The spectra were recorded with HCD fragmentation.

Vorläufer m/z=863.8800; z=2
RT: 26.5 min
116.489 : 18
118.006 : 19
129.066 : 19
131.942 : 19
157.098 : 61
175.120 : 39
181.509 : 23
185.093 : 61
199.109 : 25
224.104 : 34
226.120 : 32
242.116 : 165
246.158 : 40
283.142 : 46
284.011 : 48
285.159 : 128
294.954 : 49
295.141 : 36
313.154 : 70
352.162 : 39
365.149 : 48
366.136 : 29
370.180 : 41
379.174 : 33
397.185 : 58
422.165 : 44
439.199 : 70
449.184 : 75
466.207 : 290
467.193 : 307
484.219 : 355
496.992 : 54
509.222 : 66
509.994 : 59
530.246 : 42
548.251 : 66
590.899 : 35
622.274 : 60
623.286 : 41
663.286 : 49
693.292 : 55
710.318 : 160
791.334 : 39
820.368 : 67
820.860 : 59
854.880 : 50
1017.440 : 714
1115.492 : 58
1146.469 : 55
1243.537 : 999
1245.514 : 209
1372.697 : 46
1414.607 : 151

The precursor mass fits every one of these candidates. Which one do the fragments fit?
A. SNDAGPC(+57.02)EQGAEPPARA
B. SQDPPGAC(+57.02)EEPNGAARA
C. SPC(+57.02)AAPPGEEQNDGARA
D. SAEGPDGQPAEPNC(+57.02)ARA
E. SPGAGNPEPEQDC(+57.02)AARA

E, sequence SPGAGNPEPEQDC(+57.02)AARA. A count of matched b and y ions gives 2 for A, 2 for B, 3 for C, 2 for D and 16 for E.

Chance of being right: 99%
What each peak is: 246.158 y2 +RA, 548.251 y5 +C(+57.02)AA, 663.286 y6 +D, 791.334 y7 +Q, 1017.440 y9 +PE, 509.222 y9++, 1146.469 y10 +E, 1243.537 y11 +P, 622.274 y11++, 1414.607 y13 +GN, 820.368 y16++ +PGA, 185.093 b2 +SP, 242.116 b3 +G, 313.154 b4 +A, 484.219 b6 +GN, 710.318 b8 +PE, 224.104 b3-H2O, 295.141 b4-H2O, 352.162 b5-H2O, 466.207 b6-H2O, 467.193 b6-NH3, 693.292 b8-NH3, 157.098 a2, 285.159 a4, 854.880 precursor-H2O++, 129.066 int GA, 226.120 int PGA, 283.142 int PGAG, 397.185 int PGAGN